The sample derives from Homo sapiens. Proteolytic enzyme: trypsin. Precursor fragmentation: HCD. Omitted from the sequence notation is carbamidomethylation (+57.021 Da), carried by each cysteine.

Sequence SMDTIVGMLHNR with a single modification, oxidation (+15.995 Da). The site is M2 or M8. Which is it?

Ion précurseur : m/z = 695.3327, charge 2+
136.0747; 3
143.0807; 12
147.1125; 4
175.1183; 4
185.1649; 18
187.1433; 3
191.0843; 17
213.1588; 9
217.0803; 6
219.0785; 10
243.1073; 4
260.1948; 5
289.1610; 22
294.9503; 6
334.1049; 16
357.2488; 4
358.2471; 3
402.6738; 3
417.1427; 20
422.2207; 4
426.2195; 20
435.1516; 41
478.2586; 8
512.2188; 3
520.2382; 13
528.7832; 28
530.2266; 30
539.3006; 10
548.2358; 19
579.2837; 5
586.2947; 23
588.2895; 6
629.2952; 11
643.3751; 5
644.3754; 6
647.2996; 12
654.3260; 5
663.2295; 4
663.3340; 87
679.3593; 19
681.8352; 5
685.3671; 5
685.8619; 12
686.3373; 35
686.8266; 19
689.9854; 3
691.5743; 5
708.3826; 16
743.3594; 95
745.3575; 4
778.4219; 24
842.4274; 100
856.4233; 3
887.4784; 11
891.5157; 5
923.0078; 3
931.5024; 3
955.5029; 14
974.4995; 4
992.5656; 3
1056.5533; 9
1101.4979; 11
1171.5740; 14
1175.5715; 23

Modification at M8 explains b4 at 435.1516, y6 at 743.3594 and y7 at 842.4274; modification at M2 does not. SMDTIVGM(+15.99)LHNR, modified at M8.

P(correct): 0.99
Matched peaks:
y1	175.12
y2	289.16
y3	426.22
y4	539.30
y5	686.34
y6	743.36
y7	842.43
y8	955.50
y8^2+	478.26
y9	1056.55
y9^2+	528.78
y10	1171.57
y10^2+	586.29
b2	219.08
b3	334.10
b4	435.15
b5	548.24
b6	647.30
b10	1101.50
y6-CH4SO	679.36
y7-CH4SO	778.42
y8-CH4SO	891.52
b4-H2O	417.14
b5-H2O	530.23
b6-H2O	629.30
a2	191.08
a5	520.24
p-CH4SO^2+	663.33
p-NH3^2+	686.83
int. IV-CO	185.16
int. IV	213.16
int. DT	217.08